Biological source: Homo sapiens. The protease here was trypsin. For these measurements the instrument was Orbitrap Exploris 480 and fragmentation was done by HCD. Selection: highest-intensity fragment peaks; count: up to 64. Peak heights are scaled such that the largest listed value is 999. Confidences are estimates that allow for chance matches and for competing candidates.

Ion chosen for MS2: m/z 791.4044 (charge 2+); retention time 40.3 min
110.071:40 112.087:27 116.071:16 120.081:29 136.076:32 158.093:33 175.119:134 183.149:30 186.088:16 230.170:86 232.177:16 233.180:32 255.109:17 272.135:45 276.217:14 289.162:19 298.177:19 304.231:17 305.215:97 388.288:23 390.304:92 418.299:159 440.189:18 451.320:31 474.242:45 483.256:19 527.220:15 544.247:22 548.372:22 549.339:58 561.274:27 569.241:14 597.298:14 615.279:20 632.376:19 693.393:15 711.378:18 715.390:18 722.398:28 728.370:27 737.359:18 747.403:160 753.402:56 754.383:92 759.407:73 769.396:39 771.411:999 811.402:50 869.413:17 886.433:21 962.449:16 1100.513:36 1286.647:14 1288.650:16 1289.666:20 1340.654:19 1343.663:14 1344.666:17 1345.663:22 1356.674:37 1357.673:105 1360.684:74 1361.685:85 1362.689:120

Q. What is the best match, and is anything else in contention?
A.
* [+304.2071]-LMM[+15.9949]DPLSGQNR	98%

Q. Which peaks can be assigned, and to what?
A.
771.411	y7
747.403	b4-64
418.299	b1
175.119	y1
305.215	whole tag
390.304	a1
754.383	y7-17
759.407	prec-64^2
549.339	b2
753.402	y7-18
811.402	b4
272.135	y2-17
474.242	y4
1100.513	y10-64
158.093	y1-17
561.274	y5
112.087	imm R-17
544.247	y5-17
886.433	y8
298.177	internal-PLS
289.162	y2
632.376	b3-64
483.256	internal-PLSGQ
869.413	y8-17
186.088	internal-GQ
597.298	internal-PLSGQN

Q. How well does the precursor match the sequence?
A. Referenced to the computed m/z of 791.4060, the error is -2.1 ppm.

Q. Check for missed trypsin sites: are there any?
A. Count: 0.